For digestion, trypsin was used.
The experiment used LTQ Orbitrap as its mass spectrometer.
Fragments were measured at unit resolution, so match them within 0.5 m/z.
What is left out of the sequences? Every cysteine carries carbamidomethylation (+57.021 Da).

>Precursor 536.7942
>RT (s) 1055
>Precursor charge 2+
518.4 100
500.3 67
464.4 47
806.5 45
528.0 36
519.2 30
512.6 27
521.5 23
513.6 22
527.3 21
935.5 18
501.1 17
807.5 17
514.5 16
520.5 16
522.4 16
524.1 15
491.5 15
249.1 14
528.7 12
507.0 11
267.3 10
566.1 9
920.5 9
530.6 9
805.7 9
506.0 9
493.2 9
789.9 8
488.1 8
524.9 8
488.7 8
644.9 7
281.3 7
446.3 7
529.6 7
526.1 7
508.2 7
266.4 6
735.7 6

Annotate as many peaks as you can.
{"y2": 266.4, "y7": 806.5, "y8": 935.5, "b2": 267.3, "b5": 566.1, "b8": 920.5, "b2-H2O or y2-NH3": 249.1, "prec-H2O++": 528.0}

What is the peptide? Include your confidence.
HEANNLQLK(+6.02)
Conf.: confident, 99%
Could also be: -